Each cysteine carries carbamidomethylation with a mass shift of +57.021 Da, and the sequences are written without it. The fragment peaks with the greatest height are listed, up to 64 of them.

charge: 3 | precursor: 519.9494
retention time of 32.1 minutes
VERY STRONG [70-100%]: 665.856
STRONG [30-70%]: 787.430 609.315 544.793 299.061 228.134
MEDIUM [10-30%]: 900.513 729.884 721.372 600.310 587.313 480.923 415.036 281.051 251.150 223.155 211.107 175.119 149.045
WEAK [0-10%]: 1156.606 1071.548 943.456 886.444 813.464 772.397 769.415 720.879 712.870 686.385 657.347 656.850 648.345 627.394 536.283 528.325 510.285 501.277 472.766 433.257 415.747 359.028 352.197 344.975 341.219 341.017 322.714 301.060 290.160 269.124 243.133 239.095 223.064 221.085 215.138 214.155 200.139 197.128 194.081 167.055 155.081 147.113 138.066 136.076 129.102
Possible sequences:
1. VQIESGNGEVTLRR	confident
Elemental formula: C64H112N22O23
Monoisotopic mass: 1556.8271 Da
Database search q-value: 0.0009
Protein's organism: Dicentrarchus labrax
Observed mass: 1556.826 Da
Order not shown by the fragments: G8-E9, V10-R13
Peak labels: 175.119 [y1], 197.128 [int. TL-H2O], 200.139 [a2], 211.107 [b2-NH3], 215.138 [int. TL], 228.134 [b2], 243.133 [int. IE], 322.714 [y5 2+], 341.219 [b3], 415.747 [y7 2+], 472.766 [y8 2+], 501.277 [y9 2+], 528.325 [y4-NH3], 536.283 [y10-NH3 2+], 544.793 [y10 2+], 600.310 [y11-H2O 2+], 609.315 [y11 2+], 627.394 [y5-NH3], 656.850 [y12-H2O 2+], 657.347 [y12-NH3 2+], 665.856 [y12 2+], 720.879 [y13-H2O 2+], 721.372 [y13-NH3 2+], 729.884 [y13 2+], 813.464 [y7-NH3], 1071.548 [y10-NH3]
Apparently also in the isolation window: HLTVPVSER, charge 2, m/z 519.29; its peaks: 251.150 [b2], 352.197 [b3], 587.313 [y5], 686.385 [y6], 787.430 [y7], 900.513 [y8]

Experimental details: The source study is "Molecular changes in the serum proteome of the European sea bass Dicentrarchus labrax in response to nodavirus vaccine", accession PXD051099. Organism: Dicentrarchus labrax. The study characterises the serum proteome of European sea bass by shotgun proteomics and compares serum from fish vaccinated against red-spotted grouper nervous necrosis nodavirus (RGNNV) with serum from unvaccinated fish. Experimental condition: material: blood serum. The protease used was trypsin. MS instrument: Orbitrap Exploris 480.